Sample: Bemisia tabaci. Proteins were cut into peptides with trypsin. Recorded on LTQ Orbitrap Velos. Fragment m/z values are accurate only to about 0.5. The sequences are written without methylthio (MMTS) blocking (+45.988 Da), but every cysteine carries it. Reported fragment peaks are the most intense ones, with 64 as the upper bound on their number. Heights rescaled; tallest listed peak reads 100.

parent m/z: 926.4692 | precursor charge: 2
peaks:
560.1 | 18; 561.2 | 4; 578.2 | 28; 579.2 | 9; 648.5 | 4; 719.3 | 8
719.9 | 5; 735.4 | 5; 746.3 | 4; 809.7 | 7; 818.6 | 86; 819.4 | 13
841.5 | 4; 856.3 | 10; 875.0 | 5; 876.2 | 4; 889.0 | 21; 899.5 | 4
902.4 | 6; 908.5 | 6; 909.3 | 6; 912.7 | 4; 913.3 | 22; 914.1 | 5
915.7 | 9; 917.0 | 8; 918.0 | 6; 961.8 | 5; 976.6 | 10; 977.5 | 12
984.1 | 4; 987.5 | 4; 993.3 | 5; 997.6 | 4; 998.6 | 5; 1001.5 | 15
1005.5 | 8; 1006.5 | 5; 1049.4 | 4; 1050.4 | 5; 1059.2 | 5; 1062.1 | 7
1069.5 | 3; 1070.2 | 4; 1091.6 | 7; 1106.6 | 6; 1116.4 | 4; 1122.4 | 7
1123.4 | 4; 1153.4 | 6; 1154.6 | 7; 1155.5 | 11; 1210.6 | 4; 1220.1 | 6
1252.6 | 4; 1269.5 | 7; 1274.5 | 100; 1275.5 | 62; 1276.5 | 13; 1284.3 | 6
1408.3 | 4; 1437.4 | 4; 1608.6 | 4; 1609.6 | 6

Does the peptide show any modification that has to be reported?
No, there is none to report.

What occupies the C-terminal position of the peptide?
Lysine [K].

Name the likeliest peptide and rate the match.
{"TDPTYPAGFMDVISIPK": "probable, 90%"}

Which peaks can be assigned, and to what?
560.1 is b5-H2O | 561.2 is b5-H2O M+1 | 578.2 is b5 | 579.2 is b5 M+1 | 719.3 is y13(2+) | 746.3 is b7 | 818.6 is y15(2+) | 902.4 is y8 | 1049.4 is y9 | 1106.6 is y10 | 1274.5 is y12 | 1275.5 is y12 M+1 | 1608.6 is b15

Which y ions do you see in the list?
y8, y9, y10, y12, y13 and y15.